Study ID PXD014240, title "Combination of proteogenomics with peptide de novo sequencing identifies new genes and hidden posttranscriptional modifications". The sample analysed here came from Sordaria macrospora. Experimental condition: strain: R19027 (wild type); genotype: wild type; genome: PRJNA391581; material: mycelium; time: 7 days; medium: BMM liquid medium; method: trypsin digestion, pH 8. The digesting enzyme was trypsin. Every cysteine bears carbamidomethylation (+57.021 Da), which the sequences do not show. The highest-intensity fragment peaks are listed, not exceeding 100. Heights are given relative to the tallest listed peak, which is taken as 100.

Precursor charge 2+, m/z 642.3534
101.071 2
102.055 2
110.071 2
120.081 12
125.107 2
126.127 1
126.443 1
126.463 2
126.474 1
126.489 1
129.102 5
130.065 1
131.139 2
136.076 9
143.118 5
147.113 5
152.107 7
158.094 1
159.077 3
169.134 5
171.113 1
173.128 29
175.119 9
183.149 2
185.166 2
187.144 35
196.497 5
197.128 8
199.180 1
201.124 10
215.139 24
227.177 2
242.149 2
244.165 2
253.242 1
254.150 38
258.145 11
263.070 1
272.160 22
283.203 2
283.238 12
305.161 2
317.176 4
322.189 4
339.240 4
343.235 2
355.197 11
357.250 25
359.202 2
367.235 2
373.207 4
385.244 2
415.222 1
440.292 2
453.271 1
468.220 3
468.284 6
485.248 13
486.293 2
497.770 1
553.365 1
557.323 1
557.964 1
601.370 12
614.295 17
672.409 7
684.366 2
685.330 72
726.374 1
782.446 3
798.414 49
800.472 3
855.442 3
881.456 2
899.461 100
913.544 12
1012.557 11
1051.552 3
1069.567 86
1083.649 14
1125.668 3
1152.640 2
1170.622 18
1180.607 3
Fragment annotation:
y1+ +R 175.119
y2+ +F 322.189
y3+ +Y 485.248
y4+ +E 614.295
y5+ +A 685.330
y6+ +I 798.414
y7+ +T 899.461
y8+ +L 1012.557
y9+ +G 1069.567
y10+ +T 1170.622
b2+ +LT 215.139
b3+ +G 272.160
b4+ +L 385.244
b5+ +T 486.293
y1-NH3+ 158.094
y2-NH3+ 305.161
y3-NH3+ 468.220
y7-H2O+ 881.456
y8-H2O++ 497.770
y9-H2O+ 1051.552
b2-H2O+ 197.128
b3-H2O+ 254.150
b4-H2O+ 367.235
b5-H2O+ 468.284
a2+ 187.144
a3+ 244.165
a4+ 357.250
GL-CO internal 143.118
TG internal 159.077
GL internal 171.113
TGLT internal 373.207
E immonium 102.055
F immonium 120.081
Y immonium 136.076
Plausible peptides:
* LTGLTIAEYFR - 99%
PTMs: none | From protein: ATP synthase subunit beta (SMACR_04164, A0A8S8ZKG8) | Protein positions: 272-282 | Species: Sordaria macrospora | Measured neutral mass: 1282.692 Da | Cleavage: one end was not made by the enzyme